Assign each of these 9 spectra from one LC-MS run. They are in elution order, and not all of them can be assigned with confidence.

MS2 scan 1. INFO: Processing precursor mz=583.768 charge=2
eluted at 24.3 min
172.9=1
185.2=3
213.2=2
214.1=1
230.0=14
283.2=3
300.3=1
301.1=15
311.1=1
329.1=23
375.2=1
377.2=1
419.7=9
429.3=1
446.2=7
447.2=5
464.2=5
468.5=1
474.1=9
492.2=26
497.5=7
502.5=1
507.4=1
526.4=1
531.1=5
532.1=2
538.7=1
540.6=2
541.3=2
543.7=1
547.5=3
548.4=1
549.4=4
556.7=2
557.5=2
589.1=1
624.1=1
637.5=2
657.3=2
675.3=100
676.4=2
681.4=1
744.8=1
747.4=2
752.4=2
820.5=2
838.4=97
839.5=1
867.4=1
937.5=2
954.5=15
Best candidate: N[Deamidated]GGVYPGTSGEK
Estimated confidence: very high
Residues the ladder does not order: N1-G3, P6-K12
Marked peaks:
| m/z | ion |
|---|---|
| 230.0 | b3 |
| 301.1 | a4 |
| 329.1 | b4 |
| 419.7 | y8(2+) |
| 464.2 | a5 |
| 474.1 | b5-H2O |
| 492.2 | b5 |
| 675.3 | y7 |
| 676.4 | y7 isotope |
| 838.4 | y8 |
| 839.5 | y8 isotope |
| 937.5 | y9 |

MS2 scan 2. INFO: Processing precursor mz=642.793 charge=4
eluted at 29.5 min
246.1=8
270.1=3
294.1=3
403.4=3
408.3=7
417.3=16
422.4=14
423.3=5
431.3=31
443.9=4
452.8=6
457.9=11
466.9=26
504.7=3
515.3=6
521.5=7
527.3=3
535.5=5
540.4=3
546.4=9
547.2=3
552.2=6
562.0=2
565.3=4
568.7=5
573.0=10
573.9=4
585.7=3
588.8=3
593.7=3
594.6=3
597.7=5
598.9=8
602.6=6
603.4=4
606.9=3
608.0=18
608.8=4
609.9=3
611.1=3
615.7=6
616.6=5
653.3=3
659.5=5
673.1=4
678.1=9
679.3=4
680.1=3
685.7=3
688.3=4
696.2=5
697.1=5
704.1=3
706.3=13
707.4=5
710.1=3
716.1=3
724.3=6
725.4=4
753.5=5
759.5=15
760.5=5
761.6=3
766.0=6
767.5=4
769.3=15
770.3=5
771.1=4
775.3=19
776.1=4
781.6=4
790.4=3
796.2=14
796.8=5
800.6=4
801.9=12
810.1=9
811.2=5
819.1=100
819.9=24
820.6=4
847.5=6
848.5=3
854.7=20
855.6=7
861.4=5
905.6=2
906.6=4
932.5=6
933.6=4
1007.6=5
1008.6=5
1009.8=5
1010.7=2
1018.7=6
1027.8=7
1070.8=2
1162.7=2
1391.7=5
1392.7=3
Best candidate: [Formyl]-HQEETAHAPGQPLHC[Carbamidomethyl]STGSPGDVK
Estimated confidence: high
Residues the ladder does not order: P9-Q11, P12-L13, S16-D22, V23-K24
Marked peaks:
| m/z | ion |
|---|---|
| 246.1 | y2 |
| 294.1 | b2 |
| 422.4 | b7-H2O(2+) |
| 431.3 | b7(2+) |
| 457.9 | b8-H2O(2+) |
| 466.9 | b8(2+) |
| 546.4 | y16(3+) |
| 552.2 | b4 |
| 573.0 | y11(2+) |
| 598.9 | b11-H2O(2+) |
| 608.0 | b11(2+) |
| 653.3 | b5 |
| 678.1 | y13(2+) |
| 706.3 | b6-H2O |
| 707.4 | b6-H2O isotope |
| 724.3 | b6 |
| 769.3 | b22-H2O(3+) or b22-NH3(3+) |
| 775.3 | b22(3+) |
| 801.9 | y23(3+) |
| 810.1 | y16-H2O(2+) |
| 819.1 | y16(2+) |
| 847.5 | y9 |
| 848.5 | y9 isotope |
| 854.7 | y17(2+) |
| 932.5 | b8 |
| 933.6 | b8 isotope |
| 1007.6 | y10 |

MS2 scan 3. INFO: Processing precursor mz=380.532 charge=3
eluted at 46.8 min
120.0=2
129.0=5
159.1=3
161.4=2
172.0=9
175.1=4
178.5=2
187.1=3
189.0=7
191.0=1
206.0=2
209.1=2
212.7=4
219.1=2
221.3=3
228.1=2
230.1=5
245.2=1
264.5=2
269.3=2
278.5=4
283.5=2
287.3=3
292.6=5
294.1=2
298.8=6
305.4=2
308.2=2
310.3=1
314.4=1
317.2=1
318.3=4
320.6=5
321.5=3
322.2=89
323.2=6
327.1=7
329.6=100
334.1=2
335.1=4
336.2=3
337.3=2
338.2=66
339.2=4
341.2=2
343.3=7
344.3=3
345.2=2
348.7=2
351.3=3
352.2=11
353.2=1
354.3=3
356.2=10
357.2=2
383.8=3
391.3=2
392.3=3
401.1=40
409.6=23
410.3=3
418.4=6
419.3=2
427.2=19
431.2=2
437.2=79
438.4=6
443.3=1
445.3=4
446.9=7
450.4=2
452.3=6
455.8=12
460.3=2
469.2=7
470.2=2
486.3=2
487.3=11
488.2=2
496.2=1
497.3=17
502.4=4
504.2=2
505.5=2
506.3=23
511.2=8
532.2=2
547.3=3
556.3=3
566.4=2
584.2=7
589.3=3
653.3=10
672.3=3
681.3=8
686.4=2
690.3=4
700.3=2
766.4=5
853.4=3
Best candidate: KTGSIS[Dehydrated]FDFR
Estimated confidence: high
Residues the ladder does not order: none
Marked peaks:
| m/z | ion |
|---|---|
| 120.0 | immonium F |
| 175.1 | y1 |
| 230.1 | b2 |
| 322.2 | y2 |
| 327.1 | y5(2+) |
| 352.2 | b7(2+) |
| 356.2 | b4-H2O |
| 401.1 | b8-H2O(2+) or b8-NH3(2+) |
| 409.6 | b8(2+) |
| 427.2 | y7(2+) |
| 437.2 | y3 |
| 438.4 | y3 isotope |
| 455.8 | y8(2+) |
| 487.3 | b5 |
| 488.2 | b5 isotope |
| 497.3 | y9-H2O(2+) |
| 506.3 | y9(2+) |
| 556.3 | b6 |
| 584.2 | y4 |
| 653.3 | y5 |
| 766.4 | y6 |
| 853.4 | y7 |

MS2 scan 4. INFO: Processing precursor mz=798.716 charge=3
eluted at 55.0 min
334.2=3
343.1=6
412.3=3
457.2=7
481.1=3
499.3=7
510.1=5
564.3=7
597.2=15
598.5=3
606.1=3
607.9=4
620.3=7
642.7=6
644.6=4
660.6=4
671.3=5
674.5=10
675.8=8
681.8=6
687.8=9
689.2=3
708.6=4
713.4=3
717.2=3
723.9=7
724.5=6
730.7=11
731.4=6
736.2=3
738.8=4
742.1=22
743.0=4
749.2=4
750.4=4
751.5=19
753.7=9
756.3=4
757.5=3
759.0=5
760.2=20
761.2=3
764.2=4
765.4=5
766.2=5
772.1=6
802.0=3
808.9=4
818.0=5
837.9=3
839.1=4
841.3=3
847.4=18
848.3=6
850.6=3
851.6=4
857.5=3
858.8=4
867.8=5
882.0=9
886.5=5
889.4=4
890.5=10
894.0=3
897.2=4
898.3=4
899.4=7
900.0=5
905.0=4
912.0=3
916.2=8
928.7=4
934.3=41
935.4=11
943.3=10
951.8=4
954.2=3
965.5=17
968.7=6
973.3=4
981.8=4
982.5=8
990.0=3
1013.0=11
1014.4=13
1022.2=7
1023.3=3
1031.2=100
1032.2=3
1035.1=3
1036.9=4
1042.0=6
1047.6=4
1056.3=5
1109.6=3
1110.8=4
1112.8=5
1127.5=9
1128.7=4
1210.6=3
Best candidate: GLYPGSSKPSPIYISSYSS[Phospho]PAR
Estimated confidence: high
Residues the ladder does not order: G1-Y3, G5-I12, P20-R22
Marked peaks:
| m/z | ion |
|---|---|
| 334.2 | b3 |
| 343.1 | y3 |
| 499.3 | y5-H3PO4 |
| 510.1 | y4 |
| 597.2 | y5 |
| 674.5 | b13(2+) |
| 687.8 | y19(3+) |
| 730.7 | b14(2+) |
| 742.1 | y20(3+) or y6-H2O |
| 749.2 | y7-H3PO4 |
| 760.2 | y6 |
| 761.2 | y6 isotope |
| 847.4 | y7 |
| 848.3 | y7 isotope |
| 890.5 | b17-H2O(2+) |
| 916.2 | y8-H2O |
| 934.3 | y8 |
| 935.4 | y8 isotope |
| 943.3 | b18(2+) |
| 982.5 | y18(2+) |
| 1031.2 | y19(2+) |
| 1210.6 | y10 |

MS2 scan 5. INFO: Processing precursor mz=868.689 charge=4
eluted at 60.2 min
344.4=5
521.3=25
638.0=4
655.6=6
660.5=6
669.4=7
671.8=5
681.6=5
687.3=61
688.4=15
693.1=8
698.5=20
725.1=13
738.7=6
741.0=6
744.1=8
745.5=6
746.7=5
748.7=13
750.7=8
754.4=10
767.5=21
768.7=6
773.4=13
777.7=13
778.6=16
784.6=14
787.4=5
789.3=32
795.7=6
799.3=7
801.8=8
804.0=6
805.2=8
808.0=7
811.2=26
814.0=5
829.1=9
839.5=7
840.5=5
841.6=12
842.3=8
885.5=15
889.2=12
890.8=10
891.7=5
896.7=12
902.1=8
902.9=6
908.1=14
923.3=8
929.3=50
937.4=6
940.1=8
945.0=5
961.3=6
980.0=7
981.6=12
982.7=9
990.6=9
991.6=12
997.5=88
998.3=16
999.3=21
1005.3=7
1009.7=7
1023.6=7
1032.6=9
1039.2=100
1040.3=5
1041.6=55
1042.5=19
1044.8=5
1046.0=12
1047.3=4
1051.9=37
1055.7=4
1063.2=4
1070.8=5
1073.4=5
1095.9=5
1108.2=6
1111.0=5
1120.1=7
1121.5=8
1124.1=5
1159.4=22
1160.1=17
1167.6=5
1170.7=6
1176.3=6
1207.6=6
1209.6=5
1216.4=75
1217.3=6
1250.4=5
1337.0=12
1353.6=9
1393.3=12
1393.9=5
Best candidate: RLNNLSPASHLASSS[Phospho]PPPGLPSGLPSGLPSGSPSR
Estimated confidence: low
Alternatives: RLNNLSPASHLASSSPPPGLPS[Phospho]GLPSGLPSGSPSR [very low]; RLNNLSPASHLAS[Phospho]SSPPPGLPSGLPSGLPSGSPSR [very low]; RLNNLSPASHLASS[Phospho]SPPPGLPSGLPSGLPSGSPSR [very low]
Same sequence; the site is what is uncertain.
Marked peaks (first sequence):
| m/z | ion |
|---|---|
| 521.3 | y11(2+) |
| 669.4 | y7-H2O |
| 687.3 | y7 |
| 688.4 | y7 isotope |
| 698.5 | b6 |
| 725.1 | b14(2+) |
| 767.5 | a7 or b23-H2O(3+) |
| 811.2 | b24(3+) or b25-H3PO4(3+) |
| 839.5 | y9-H2O |
| 896.7 | b17-H2O(2+) or b28-H3PO4(3+) |
| 929.3 | y20(2+) |
| 1023.6 | y11-H2O |
| 1039.2 | b20(2+) |
| 1041.6 | y11 |
| 1042.5 | y11 isotope |
| 1159.4 | b23(2+) |
| 1216.4 | b24(2+) |
| 1337.0 | b27(2+) |

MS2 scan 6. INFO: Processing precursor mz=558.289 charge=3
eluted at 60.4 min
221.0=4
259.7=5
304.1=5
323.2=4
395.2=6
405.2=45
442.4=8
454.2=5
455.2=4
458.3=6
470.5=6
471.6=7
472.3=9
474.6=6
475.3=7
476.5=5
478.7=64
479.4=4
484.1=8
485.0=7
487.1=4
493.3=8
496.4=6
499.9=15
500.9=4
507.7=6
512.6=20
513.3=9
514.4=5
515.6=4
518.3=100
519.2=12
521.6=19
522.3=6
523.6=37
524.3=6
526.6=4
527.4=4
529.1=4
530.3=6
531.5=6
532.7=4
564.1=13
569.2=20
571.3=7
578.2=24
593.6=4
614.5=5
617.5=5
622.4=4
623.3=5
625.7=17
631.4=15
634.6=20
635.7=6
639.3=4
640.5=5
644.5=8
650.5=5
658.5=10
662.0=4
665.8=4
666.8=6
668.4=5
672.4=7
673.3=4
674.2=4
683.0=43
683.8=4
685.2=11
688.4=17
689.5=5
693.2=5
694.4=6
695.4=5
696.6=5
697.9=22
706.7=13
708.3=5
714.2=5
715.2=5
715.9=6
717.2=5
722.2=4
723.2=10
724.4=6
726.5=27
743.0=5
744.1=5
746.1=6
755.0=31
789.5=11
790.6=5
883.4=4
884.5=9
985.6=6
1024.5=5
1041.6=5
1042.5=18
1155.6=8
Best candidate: LEFHN[Deamidated]IETGIITER
Estimated confidence: high
Residues the ladder does not order: L1-E2, F3-E7, E13-R14
Marked peaks:
| m/z | ion |
|---|---|
| 304.1 | y2 |
| 395.2 | y7(2+) |
| 405.2 | y3 |
| 484.1 | b8-H2O(2+) |
| 493.3 | b8(2+) |
| 518.3 | y4 |
| 519.2 | y4 isotope |
| 521.6 | b9(2+) |
| 578.2 | b10(2+) |
| 625.7 | b11-H2O(2+) |
| 631.4 | y5 |
| 685.2 | b12(2+) |
| 688.4 | y6 |
| 689.5 | y6 isotope |
| 715.9 | y12(2+) |
| 789.5 | y7 |
| 790.6 | y7 isotope |
| 884.5 | b7 |
| 1042.5 | b9 |
| 1155.6 | b10 |

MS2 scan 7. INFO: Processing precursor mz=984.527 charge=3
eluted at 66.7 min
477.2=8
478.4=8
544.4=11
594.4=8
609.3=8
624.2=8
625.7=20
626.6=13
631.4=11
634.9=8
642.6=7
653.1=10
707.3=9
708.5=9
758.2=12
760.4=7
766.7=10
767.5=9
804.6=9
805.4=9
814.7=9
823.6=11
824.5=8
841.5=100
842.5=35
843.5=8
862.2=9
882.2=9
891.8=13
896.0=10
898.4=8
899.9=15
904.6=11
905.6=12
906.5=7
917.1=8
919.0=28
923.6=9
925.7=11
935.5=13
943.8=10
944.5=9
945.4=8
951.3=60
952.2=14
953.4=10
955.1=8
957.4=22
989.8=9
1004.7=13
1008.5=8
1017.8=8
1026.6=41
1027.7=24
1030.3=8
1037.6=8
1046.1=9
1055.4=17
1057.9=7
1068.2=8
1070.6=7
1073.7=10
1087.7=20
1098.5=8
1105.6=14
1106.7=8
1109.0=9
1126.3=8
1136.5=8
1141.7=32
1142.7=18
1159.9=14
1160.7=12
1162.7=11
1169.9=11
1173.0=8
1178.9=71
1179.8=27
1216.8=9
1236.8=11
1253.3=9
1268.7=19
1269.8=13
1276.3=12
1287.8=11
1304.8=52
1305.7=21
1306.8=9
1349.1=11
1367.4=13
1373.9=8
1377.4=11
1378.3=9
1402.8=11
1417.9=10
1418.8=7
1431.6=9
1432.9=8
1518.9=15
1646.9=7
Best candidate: VPGPKDPAELTYYTLYN[Deamidated]GKPLLGTAAAK at M+2
Estimated confidence: moderate
Marked peaks:
| m/z | ion |
|---|---|
| 594.4 | b6 |
| 631.4 | y7 |
| 634.9 | b12(2+) |
| 653.1 | y13(2+) |
| 760.4 | y15(2+) |
| 823.6 | b15(2+) or y9-H2O |
| 841.5 | y9 |
| 842.5 | y9 isotope |
| 951.3 | y27(3+) |
| 1004.7 | b10 |
| 1026.6 | y11 |
| 1027.7 | y11 isotope |
| 1030.3 | y19(2+) |
| 1055.4 | b19(2+) |
| 1105.6 | b11 |
| 1106.7 | b11 isotope |
| 1141.7 | y12 |
| 1142.7 | y12 isotope |
| 1178.9 | y22(2+) |
| 1216.8 | b22(2+) |
| 1268.7 | b12 |
| 1269.8 | b12 isotope |
| 1304.8 | y13 |
| 1305.7 | y13 isotope |
| 1349.1 | y25(2+) |
| 1377.4 | y26(2+) |
| 1417.9 | y14 |
| 1418.8 | y14 isotope |
| 1518.9 | y15 |

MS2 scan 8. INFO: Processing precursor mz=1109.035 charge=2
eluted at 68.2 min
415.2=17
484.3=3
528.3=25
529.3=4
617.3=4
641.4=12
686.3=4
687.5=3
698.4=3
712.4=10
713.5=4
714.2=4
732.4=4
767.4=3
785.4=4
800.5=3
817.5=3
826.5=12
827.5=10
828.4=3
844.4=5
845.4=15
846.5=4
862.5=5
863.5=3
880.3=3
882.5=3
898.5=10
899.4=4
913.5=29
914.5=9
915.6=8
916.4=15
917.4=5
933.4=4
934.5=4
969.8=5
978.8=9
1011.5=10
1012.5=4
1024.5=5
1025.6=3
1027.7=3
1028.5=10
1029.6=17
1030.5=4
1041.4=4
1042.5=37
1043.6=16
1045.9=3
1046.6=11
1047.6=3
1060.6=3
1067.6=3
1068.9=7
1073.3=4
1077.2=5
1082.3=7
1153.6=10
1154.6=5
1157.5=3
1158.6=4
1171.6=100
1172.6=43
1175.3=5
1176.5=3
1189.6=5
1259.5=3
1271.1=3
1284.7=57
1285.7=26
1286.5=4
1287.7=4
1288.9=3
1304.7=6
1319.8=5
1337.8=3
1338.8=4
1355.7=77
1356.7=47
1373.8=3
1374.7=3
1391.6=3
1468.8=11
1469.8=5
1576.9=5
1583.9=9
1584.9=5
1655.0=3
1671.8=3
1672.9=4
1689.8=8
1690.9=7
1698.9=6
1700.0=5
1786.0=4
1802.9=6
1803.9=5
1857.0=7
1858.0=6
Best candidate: FNVGTDDIAIEESNAIIND[Dehydrated]GK
Estimated confidence: high
Residues the ladder does not order: F1-N2, G4-T5, N18-K21
Marked peaks:
| m/z | ion |
|---|---|
| 415.2 | y4 |
| 528.3 | y5 |
| 529.3 | y5 isotope |
| 617.3 | b6-NH3 |
| 641.4 | y6 |
| 712.4 | y7 |
| 713.5 | y7 isotope |
| 732.4 | b7-NH3 |
| 826.5 | y8 |
| 844.4 | b8-H2O |
| 845.4 | b8-NH3 |
| 846.5 | b8-NH3 isotope |
| 862.5 | b8 |
| 863.5 | b8 isotope |
| 913.5 | y9 |
| 914.5 | y9 isotope |
| 916.4 | b9-NH3 |
| 917.4 | b9-NH3 isotope |
| 933.4 | b9 |
| 978.8 | y19(2+) |
| 1024.5 | y10-H2O |
| 1025.6 | y10-H2O isotope |
| 1028.5 | b10-H2O |
| 1029.6 | b10-NH3 |
| 1030.5 | b10-NH3 isotope |
| 1042.5 | y10 |
| 1043.6 | y10 isotope |
| 1046.6 | b10 |
| 1047.6 | b10 isotope |
| 1153.6 | y11-H2O |
| 1157.5 | b11-H2O |
| 1158.6 | b11-NH3 |
| 1171.6 | y11 |
| 1172.6 | y11 isotope |
| 1284.7 | y12 |
| 1285.7 | y12 isotope |
| 1287.7 | b12-NH3 |
| 1304.7 | b12 |
| 1337.8 | y13-H2O |
| 1338.8 | y13-NH3 |
| 1355.7 | y13 |
| 1356.7 | y13 isotope |
| 1391.6 | b13 |
| 1468.8 | y14 |
| 1469.8 | y14 isotope |
| 1583.9 | y15 |
| 1584.9 | y15 isotope |
| 1671.8 | b16-H2O |
| 1672.9 | b16-NH3 |
| 1689.8 | b16 |
| 1690.9 | b16 isotope |
| 1698.9 | y16 |
| 1700.0 | y16 isotope |
| 1802.9 | b17 |
| 1803.9 | b17 isotope |
| 1857.0 | y18 |
| 1858.0 | y18 isotope |

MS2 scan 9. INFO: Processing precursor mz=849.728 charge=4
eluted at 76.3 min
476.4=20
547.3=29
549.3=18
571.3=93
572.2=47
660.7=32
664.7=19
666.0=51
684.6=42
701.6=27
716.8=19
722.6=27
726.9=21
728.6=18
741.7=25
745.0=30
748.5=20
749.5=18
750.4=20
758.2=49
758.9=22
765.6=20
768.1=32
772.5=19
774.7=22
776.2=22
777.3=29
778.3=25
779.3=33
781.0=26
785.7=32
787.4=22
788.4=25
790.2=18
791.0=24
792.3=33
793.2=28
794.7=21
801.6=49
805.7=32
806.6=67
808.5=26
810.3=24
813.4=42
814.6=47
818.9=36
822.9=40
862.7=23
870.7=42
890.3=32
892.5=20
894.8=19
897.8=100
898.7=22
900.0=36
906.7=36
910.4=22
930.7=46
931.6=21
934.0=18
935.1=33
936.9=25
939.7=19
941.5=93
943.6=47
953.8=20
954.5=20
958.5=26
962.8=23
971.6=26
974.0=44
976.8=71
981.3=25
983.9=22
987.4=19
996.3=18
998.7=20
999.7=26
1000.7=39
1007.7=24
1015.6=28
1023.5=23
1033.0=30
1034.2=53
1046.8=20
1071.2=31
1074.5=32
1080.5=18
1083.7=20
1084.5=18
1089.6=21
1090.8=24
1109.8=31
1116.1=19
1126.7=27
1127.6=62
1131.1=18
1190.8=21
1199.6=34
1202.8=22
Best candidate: KPLC[Carbamidomethyl]MLDIFVLIASVPVVAVGNQGNVLATSLR at M+1
Estimated confidence: high
Residues the ladder does not order: K1-I8, F9-V10, V15-P16, G21-Q23, G24-L27, T29-R32
Marked peaks:
| m/z | ion |
|---|---|
| 476.4 | y4 |
| 547.3 | y5 |
| 666.0 | b11(2+) |
| 722.6 | b12(2+) |
| 801.6 | b14(2+) |
| 897.8 | y18(2+) |
| 900.0 | b16(2+) |
| 930.7 | y9 |
| 931.6 | y9 isotope |
| 941.5 | y19(2+) |
| 971.6 | b8 |
| 976.8 | y20(2+) |
| 998.7 | b18(2+) |
| 1033.0 | y21(2+) |
| 1034.2 | b19(2+) |
| 1083.7 | b20(2+) |
| 1089.6 | y22(2+) |

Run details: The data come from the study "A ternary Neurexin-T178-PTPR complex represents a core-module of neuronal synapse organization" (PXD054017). The study covers Mus musculus and Rattus norvegicus. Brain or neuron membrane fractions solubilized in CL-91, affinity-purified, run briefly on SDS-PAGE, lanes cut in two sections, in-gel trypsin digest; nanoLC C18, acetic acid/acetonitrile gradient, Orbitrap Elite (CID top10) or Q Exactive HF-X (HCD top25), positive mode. Experimental condition: material: brain membrane fraction; treatment: affinity purification with anti-NRX1A; method: Orbitrap Elite, CID top10. The peptides come from proteins digested with trypsin. The technique used to fragment the peptides was CID. Low-resolution MS/MS; allow 0.5 m/z on fragment masses.